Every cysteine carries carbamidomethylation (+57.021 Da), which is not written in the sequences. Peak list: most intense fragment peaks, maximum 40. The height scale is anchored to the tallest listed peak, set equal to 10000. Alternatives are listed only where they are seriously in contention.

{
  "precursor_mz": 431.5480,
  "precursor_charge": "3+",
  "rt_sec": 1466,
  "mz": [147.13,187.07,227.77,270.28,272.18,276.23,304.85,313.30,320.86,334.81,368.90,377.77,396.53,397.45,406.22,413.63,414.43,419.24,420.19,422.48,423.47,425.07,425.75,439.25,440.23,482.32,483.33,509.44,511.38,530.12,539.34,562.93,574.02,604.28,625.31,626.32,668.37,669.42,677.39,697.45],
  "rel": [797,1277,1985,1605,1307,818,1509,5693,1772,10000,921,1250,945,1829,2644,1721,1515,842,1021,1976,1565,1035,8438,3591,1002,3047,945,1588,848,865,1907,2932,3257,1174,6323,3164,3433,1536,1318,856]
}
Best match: DRPLGEWYEK
Estimated confidence: very high, 99%
Alternatives: none
PTMs: none
Chemical formula: C59H85N15O18
Calculated monoisotopic mass: 1291.6197 Da
Error: +1.9 ppm
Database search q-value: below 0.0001
Precursor neutral mass: 1291.622 Da
Fragment assignments: 147.13: y1, 270.28: b5^2, 272.18: b2, 276.23: y2, 313.30: y4^2, 334.81: b6^2, 377.77: y5^2, 406.22: y6^2, 425.75: parent-H2O^3, 439.25: y3, 440.23: y3 M+1, 482.32: b4, 483.33: b4 M+1, 509.44: b8^2, 511.38: y8^2, 539.34: b5, 574.02: b9^2, 625.31: y4, 626.32: y4 M+1, 668.37: b6, 669.42: b6 M+1

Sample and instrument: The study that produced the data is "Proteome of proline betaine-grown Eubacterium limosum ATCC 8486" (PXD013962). The sample was sourced from Eubacterium limosum. Recorded for this sample: strain: ATCC 8486; material: cells; medium: defined medium with 50 mM proline betaine; treatment: growth substrate proline betaine. Protease for the digest: trypsin. Spectrometer: Orbitrap Fusion. Fragment m/z values are accurate only to about 0.5.